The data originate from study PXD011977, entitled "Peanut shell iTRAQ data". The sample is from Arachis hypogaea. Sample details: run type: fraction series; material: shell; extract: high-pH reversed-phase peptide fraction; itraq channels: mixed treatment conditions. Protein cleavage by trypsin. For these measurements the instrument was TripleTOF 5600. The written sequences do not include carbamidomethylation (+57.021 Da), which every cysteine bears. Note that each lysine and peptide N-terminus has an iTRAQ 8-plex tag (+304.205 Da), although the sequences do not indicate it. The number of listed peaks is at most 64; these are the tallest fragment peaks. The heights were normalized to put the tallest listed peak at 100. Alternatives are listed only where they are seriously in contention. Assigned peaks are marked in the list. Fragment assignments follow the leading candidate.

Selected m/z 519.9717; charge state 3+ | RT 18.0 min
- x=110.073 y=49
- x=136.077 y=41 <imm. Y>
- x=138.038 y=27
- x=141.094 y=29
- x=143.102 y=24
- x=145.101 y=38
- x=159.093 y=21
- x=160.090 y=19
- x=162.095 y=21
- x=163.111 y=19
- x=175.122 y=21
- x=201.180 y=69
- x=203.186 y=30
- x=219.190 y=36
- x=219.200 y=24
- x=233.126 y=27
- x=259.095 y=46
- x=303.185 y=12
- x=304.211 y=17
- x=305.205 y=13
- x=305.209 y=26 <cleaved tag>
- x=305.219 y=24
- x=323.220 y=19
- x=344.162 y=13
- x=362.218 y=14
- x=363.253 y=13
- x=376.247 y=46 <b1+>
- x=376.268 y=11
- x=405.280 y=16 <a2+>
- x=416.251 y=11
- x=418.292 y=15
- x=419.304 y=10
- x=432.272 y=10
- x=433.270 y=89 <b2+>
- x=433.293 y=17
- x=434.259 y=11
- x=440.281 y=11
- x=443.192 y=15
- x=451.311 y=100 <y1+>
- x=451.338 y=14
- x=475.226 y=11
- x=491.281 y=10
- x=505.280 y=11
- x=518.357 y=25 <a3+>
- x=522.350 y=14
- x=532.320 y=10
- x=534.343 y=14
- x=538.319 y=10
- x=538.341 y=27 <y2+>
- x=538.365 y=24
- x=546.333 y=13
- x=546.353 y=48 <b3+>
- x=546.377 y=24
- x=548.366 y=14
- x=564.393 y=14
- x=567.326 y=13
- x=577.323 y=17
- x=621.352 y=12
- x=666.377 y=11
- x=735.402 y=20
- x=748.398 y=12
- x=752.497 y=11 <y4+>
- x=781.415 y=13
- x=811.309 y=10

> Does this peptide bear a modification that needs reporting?
Nope.

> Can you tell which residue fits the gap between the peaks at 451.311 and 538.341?
Delta = 87.030; match: serine (S) (residue mass 87.032).

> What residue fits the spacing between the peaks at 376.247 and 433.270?
That is a gap of 57.023, so it matches glycine (G) (residue mass 57.021).

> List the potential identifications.
1. AGIPYTLSK (confidence 99%)

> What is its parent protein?
VOC domain-containing protein (Ahy_A01g001672, A0A445EP11), residues 170 to 178.

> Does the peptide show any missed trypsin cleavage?
No site was missed.